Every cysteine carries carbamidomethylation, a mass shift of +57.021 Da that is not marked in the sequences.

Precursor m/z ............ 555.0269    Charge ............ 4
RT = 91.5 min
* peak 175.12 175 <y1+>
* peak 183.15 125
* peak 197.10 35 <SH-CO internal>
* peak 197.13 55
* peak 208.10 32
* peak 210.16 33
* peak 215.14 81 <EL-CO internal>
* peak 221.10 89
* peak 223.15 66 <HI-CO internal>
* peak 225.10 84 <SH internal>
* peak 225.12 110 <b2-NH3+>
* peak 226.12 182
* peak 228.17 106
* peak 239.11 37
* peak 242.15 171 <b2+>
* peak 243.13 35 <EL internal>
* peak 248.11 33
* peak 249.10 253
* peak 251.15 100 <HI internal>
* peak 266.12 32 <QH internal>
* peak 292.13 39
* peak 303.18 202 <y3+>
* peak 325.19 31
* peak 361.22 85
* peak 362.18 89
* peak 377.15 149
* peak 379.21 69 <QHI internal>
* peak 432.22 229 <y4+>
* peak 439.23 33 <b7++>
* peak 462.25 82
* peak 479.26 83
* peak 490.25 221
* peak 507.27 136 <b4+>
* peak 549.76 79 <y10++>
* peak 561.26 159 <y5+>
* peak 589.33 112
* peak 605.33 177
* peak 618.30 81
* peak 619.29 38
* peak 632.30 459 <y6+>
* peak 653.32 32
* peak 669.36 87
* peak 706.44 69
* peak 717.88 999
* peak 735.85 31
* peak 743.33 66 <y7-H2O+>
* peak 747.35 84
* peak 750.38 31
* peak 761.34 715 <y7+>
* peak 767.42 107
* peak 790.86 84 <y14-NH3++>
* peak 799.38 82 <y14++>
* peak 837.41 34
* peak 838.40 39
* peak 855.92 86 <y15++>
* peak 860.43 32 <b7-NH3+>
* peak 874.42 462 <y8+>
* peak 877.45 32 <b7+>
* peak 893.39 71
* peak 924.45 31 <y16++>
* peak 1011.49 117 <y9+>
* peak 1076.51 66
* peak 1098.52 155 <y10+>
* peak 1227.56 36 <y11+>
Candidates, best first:
1) LQQHIQELESHLEAEEGAR (99%)
PTMs: none; Calculated monoisotopic mass: 2216.0822 Da; Precursor mass error: -1.7 ppm; Observed mass: 2216.078 Da; Residues whose order the peaks leave open: L1-Q2, Q6-E7, G17-A18

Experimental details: The sample originates from Mus musculus. The sample: material: whole brain lysate immunoprecipitate; treatment: anti-Gαo IP, GTPγS; dose: 100 µM nucleotide; extract: gel plug in-gel tryptic digest. The enzyme used for digestion was trypsin. Measurements were performed with Q Exactive Plus as the instrument.